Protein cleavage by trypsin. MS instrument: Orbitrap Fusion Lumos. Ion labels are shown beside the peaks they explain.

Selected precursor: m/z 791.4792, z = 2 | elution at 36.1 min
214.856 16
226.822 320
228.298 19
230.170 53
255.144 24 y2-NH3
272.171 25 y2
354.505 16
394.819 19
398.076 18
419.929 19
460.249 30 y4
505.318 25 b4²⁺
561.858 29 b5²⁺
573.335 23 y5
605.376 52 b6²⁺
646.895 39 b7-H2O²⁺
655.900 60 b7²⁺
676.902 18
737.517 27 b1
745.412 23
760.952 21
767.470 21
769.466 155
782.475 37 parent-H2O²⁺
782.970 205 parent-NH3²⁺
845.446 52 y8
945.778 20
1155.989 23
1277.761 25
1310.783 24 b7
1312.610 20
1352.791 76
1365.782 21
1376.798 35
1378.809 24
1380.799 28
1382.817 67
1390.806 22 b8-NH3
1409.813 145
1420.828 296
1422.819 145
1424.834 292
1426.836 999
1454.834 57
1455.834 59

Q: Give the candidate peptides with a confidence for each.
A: (tmtpro)-K(tmtpro)GNTISTPR [almost certain, 98%]

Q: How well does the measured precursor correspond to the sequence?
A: Against the calculated m/z of 791.4820, the error is -3.6 ppm.

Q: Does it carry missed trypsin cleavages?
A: n = 1; after K1.